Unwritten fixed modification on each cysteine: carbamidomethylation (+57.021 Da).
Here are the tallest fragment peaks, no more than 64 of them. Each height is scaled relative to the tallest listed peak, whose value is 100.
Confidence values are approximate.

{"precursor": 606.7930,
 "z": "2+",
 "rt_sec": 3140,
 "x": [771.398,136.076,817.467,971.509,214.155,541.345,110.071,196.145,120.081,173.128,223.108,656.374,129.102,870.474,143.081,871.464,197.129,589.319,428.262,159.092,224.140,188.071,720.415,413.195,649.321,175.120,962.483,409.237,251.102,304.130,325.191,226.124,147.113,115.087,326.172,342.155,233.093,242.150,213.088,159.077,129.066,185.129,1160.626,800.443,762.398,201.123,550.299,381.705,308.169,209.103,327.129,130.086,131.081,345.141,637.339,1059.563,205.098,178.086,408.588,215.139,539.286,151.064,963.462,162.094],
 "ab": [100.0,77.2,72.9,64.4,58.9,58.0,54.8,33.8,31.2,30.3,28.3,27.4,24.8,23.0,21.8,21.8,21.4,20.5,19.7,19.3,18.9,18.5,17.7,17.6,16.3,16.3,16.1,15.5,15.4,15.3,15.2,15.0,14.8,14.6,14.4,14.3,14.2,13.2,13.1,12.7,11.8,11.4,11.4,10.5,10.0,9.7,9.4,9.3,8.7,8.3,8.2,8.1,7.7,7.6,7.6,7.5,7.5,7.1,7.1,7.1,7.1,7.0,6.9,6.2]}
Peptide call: YSAELHVAHW - 85%
Calculated monoisotopic mass: 1211.5724 Da; Matched intensity: 25%; Specificity: one end was not made by the enzyme
Fragment annotation:
* 136.08 = Y immonium
* 110.07 = H immonium
* 223.11 = a2
* 159.09 = W immonium
* 413.20 = y3
* 649.32 = y5
* 962.48 = y8
* 251.10 = b2
* 304.13 = b3-18
* 342.16 = y2
* 233.09 = b2-18
* 762.40 = y6
* 381.71 = y6^2
* 308.17 = internal HVA
* 205.10 = y1

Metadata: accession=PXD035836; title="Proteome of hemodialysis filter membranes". The sample was prepared from Homo sapiens. Sample details: material: hemodialysis membrane eluate; clinical group: end stage renal disease; treatment: hemodialysis; extract: chaotropic buffer elution; time: day 9; method: Orbitrap Exploris 480 with FAIMS. The sample was digested using trypsin. The fragmentation method was HCD.